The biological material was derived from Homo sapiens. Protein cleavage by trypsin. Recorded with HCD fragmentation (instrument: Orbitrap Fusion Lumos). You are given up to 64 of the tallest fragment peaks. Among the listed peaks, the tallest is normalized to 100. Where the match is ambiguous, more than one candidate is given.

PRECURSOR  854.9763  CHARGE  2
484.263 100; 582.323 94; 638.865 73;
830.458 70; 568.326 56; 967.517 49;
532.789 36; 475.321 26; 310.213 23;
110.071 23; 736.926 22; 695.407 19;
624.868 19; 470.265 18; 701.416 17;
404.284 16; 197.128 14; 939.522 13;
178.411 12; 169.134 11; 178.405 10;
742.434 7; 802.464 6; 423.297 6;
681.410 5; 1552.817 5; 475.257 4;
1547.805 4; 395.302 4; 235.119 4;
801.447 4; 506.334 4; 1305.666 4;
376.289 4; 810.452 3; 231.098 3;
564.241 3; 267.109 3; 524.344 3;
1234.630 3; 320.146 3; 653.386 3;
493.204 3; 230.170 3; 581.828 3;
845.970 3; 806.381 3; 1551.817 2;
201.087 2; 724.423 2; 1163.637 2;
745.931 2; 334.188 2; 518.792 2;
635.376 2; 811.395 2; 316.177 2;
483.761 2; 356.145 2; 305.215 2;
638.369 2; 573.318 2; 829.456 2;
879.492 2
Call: [+304.2071]-VAPEEHPVLLTEA [high]
Mods: a TMTpro tag on the N-terminus
Molecular formula: C71[13C]7H126N16[15N]2O24
Intensity explained: 81%
Bonds covered: 11 of 12
Annotated peaks: 484.263 = b6^2 | 582.323 = b8^2 | 638.865 = b9^2 | 830.458 = b5 | 967.517 = b6 | 532.789 = b7^2 | 475.321 = b2 | 310.213 = int. PVL | 110.071 = imm(H) | 736.926 = b11-H2O^2 | 695.407 = b10^2 | 701.416 = b4 | 404.284 = b1 | 197.128 = int. PV | 939.522 = a6 | 169.134 = int. PV-CO | 742.434 = y7 | 802.464 = a5 | 423.297 = int. PVLL | 475.257 = b6-H2O^2 | 235.119 = int. HP | 801.447 = b12-H2O^2 | 1305.666 = y12 | 376.289 = a1 | 810.452 = b12^2 | 231.098 = int. TE | 267.109 = int. EH | 524.344 = int. PVLLT | 1234.630 = y11 | 320.146 = y3 | 653.386 = int. PVLLTE | 493.204 = int. PEEH | 845.970 = p-H2O^2 | 201.087 = y2-H2O | 724.423 = y7-H2O | 1163.637 = b8 | 745.931 = b11^2 | 334.188 = int. HPV | 356.145 = int. PEE | 305.215 = tag ion | 573.318 = b8-H2O^2 | 879.492 = y8